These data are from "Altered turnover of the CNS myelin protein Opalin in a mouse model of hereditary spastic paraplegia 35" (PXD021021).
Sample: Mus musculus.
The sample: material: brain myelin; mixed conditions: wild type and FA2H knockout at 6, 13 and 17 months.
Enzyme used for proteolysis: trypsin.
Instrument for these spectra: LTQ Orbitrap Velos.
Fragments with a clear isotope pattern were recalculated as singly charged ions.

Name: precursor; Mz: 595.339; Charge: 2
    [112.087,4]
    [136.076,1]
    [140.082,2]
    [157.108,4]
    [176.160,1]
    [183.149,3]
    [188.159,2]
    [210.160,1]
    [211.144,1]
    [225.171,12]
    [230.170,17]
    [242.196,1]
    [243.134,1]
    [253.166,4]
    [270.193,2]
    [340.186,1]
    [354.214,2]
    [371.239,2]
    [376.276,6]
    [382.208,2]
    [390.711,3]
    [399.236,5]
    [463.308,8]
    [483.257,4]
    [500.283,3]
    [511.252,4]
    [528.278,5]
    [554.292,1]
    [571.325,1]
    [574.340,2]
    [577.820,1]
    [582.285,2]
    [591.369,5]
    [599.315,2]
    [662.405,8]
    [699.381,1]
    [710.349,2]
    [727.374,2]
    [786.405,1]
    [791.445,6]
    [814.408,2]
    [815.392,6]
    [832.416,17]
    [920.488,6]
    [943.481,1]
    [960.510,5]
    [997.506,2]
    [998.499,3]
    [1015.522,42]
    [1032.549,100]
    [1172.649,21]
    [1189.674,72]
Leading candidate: RLEEAQSK[TMT6plex]
ID confidence: 0.99
PTMs: a TMT 6/10/11-plex tag on K8
Elemental formula: C47[13C]4H89N14[15N]O17
Matched intensity: 42%
Backbone bonds with an ion: 6 of 7
Annotation:
p 1189.67
intact tag 230.17
y2 463.31
y4 662.41
y6 920.49
y5 791.45
y1 376.28
b4 528.28
y3 591.37
b3 399.24
b4-NH3 511.25
imm R-NH3 112.09
b2-NH3 253.17
a4 500.28
b3-NH3 382.21
b6 727.37
b6-NH3 710.35
b7 814.41
a3 371.24
b5-NH3 582.29
b2 270.19
b5 599.32
y3-NH3 574.34
a5 571.33
a2 242.20
a6 699.38